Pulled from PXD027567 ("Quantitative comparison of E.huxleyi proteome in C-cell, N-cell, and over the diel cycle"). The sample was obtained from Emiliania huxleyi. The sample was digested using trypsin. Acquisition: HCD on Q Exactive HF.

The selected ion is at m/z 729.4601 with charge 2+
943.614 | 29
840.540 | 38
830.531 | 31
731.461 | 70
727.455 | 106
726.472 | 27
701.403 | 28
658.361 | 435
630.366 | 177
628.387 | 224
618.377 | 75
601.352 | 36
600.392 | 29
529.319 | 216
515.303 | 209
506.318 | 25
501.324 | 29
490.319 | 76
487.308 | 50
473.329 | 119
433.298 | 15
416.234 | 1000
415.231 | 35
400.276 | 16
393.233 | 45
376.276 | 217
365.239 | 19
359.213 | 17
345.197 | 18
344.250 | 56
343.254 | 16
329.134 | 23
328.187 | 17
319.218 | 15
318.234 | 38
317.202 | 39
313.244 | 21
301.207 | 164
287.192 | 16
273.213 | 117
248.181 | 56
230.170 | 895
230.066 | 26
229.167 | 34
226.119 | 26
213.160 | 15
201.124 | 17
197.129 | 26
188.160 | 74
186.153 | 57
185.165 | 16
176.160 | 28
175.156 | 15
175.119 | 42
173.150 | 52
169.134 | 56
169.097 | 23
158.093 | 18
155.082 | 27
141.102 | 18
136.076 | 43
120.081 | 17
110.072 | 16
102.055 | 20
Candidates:
1. [TMT6plex]-ADVLVIQNK[TMT6plex] (99%)
Molecular formula: C60[13C]8H118N14[15N]2O18
Monoisotopic mass: 1456.9019 Da
Error: +2.6 ppm
Bond coverage: 8 of 8
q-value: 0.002
Measured neutral mass: 1456.906 Da
Order taken from the database: none
Peaks accounted for: {"185.17": "internal-VL-CO", "213.16": "internal-VL", "230.17": "tag ion", "273.21": "a(1)", "301.21": "b(1)", "328.19": "internal-DVL", "376.28": "y(1)", "416.23": "b(2)", "487.31": "a(3)", "490.32": "y(2)", "515.30": "b(3)", "600.39": "a(4)", "601.35": "y(3)-NH3", "618.38": "y(3)", "628.39": "b(4)", "727.46": "b(5)", "731.46": "y(4)", "830.53": "y(5)", "840.54": "b(6)", "943.61": "y(6)"}